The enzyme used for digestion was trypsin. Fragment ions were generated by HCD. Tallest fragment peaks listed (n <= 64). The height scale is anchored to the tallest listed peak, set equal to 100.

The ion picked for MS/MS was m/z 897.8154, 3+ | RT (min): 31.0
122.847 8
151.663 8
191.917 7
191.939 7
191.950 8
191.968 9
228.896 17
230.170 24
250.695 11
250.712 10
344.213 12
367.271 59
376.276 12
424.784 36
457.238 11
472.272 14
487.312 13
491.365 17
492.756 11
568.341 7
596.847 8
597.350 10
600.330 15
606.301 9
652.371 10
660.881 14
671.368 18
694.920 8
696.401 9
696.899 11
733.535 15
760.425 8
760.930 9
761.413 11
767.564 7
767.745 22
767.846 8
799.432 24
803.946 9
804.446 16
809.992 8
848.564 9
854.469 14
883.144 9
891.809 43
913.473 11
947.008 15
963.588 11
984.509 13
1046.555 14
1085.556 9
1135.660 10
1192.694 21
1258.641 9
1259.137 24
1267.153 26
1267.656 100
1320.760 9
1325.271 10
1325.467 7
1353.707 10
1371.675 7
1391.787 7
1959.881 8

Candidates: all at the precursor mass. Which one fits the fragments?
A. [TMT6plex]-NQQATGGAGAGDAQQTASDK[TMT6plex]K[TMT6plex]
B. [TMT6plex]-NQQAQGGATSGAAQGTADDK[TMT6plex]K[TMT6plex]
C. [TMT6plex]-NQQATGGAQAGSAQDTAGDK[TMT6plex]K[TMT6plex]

B
Matches (b and y ions) = 12 for A, 27 for B and 19 for C.

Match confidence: 99%
Fragment annotation:
  367.271 y2^2
  891.809 prec-18^3
  424.784 y3^2
  799.432 b5
  230.170 intact tag
  1192.694 y7
  671.368 b4
  804.446 y12^2+i
  600.330 b3
  733.535 y2
  947.008 y16^2
  1046.555 y18^2
  660.881 y8^2
  472.272 b2
  854.469 y13^2
  984.509 b8
  376.276 y1
  344.213 b1
  913.473 b7
  696.899 y9^2+i
  963.588 y4
  652.371 y8-17^2
  597.350 y7^2+i
  696.401 y9^2
  803.946 y12^2
  760.930 y11^2+i
  1320.760 y8
  848.564 y3
  1085.556 b9
  760.425 y11^2
  596.847 y7^2
  1371.675 b13
  568.341 y6^2
  1391.787 y9